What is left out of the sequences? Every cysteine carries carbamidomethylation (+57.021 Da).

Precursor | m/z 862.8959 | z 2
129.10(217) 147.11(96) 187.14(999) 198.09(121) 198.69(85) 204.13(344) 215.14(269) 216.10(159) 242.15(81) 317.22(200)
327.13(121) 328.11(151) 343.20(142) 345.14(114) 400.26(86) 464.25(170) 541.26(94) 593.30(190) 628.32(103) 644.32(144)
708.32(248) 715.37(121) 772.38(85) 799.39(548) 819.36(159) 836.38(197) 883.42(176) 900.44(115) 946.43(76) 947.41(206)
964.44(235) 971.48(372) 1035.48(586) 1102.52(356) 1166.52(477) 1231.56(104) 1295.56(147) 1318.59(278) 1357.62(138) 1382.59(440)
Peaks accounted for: y1 (147.11); y2 (204.13); y3 (317.22); y4 (464.25); y5 (593.30); y6 (708.32); y7 (836.38); y8 (964.44); y9 (1035.48); y10 (1166.52); y11 (1295.56); y12 (1382.59); b2 (215.14); b3 (343.20); y1-H2O (129.10); y4-CH4SO (400.26); y6-CH4SO (644.32); y7-CH4SO (772.38); y7-NH3 (819.36); y8-CH4SO (900.44); y8-H2O (946.43); y8-NH3 (947.41); y9-CH4SO (971.48); y10-CH4SO (1102.52); y11-CH4SO (1231.56); y12-CH4SO (1318.59); b5-H2O (541.26); a2 (187.14); internal-QS-H2O (198.09); internal-QS (216.10); internal-LQ (242.15); internal-QSE-H2O (327.13); internal-QSE (345.14)
Sequence: TLQSEMAQQDEM[+15.9949]IGK (99%)
PTMs: oxidation on M12 | Matched intensity: 85% | Cleavages seen: 13 of 14 | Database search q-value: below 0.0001 | Order taken from the database: T1-L2

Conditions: Source species: Schistosoma mansoni. The sample: material: esophageal fragment; time: adult, 45 days after mouse infection. Protease for the digest: trypsin.